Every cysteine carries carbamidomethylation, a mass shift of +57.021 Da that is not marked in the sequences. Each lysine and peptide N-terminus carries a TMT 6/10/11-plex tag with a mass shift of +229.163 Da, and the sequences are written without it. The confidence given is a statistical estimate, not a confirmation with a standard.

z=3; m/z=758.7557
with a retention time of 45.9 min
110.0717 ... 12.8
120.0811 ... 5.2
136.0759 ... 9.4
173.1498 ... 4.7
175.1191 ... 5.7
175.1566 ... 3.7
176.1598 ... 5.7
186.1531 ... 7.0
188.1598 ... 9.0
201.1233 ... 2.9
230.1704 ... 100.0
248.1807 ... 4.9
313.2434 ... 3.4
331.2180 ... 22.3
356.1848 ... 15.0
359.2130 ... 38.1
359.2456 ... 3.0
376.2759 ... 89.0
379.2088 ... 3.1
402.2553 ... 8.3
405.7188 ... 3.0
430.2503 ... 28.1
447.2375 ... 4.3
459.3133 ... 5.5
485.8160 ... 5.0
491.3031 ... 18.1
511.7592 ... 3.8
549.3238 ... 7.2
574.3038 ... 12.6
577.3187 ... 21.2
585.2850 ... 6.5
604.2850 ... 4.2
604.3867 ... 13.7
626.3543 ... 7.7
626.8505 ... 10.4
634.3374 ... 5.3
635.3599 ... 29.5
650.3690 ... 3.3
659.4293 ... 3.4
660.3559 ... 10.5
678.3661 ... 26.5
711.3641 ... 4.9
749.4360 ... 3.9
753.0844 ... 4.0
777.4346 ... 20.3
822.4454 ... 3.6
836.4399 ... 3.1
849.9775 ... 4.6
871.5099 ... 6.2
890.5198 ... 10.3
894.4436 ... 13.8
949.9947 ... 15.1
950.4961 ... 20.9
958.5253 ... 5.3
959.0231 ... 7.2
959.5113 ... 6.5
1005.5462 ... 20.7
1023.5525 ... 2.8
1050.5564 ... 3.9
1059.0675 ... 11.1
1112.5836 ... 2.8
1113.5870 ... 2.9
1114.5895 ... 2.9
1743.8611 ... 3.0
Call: EAFTVIDQNRD(-18.01)GIIDK
Certainty: fairly confident, 85%
Other candidates: another sequence or form (doubtful, 15%)
Modifications: dehydration on D11
Chemical formula: C95[13C]8H166N24[15N]2O31
Precursor mass error: +1.4 ppm
Explained intensity: 73%
Order not fixed by the main ion series: Q8-R10, D11-I13
Fragment assignments: imm. F = 120.0811; int TV = 201.1233; cleaved tag = 230.1704; a1 = 331.2180; b1 = 359.2130; y1 = 376.2759; a2 = 402.2553; b2 = 430.2503; y2 = 491.3031; a3 = 549.3238; b3 = 577.3187; y3 = 604.3867; y9-18^2 = 626.3543; y9-17^2 = 626.8505; y9^2 = 635.3599; a4 = 650.3690; b4-18 = 660.3559; b4 = 678.3661; a5 = 749.4360; prec-17^3 = 753.0844; b5 = 777.4346; y6 = 871.5099; b6 = 890.5198; b15^2 = 949.9947; b15^2 iso1 = 950.4961; y15^2 = 958.5253; y15^2 iso1 = 959.0231; b7 = 1005.5462

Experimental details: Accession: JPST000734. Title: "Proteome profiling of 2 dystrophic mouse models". The specimen is from Mus musculus. Sample conditions: strain: C57BL/6 background; material: tibialis anterior muscle; health: mixed: healthy and Duchenne muscular dystrophy models; multiplexed genotypes: wild type, mdx, mdx52 (3 mice each); fraction: IEF fraction 47. Proteins were subjected to digestion with trypsin. Instrument used: Q Exactive. Fragmentation used: HCD.